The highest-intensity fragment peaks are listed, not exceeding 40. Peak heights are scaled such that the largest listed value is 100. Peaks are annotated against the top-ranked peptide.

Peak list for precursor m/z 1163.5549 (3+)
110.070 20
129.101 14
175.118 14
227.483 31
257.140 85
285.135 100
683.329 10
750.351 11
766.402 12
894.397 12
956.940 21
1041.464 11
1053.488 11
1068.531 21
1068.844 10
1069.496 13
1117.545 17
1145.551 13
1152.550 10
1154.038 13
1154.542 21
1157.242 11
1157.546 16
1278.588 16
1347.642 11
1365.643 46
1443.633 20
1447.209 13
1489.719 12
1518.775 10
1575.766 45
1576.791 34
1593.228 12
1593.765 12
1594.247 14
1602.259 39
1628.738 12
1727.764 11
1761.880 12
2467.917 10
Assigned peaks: imm. H (110.070); y1-H2O (129.101); a2 (257.140); b2 (285.135); y12^2 (683.329); y6 (750.351); y8 (894.397); b18^2 (956.940); y9 (1041.464); b20-NH3^2 (1053.488); precursor-NH3^3 (1157.546); y12-H2O (1347.642); y12 (1365.643); y14 (1575.766); y30-NH3^2 (1593.765); y30^2 (1602.259); b16 (1727.764)
What it could be:
1) HFPEAGIHYVDSTTGDGKPLPVQFSGNC[+57.0215]SLEK with an M+1 precursor 0.60
2) something else 0.40
Precursor neutral mass: 3487.643 Da (M+1 peak)

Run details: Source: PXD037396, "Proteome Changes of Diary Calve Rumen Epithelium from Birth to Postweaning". The biological material was derived from Bos taurus. Conditions of this sample: strain: Holstein; material: rumen epithelium. Enzyme used for proteolysis: trypsin. Instrument: Q Exactive HF, HCD.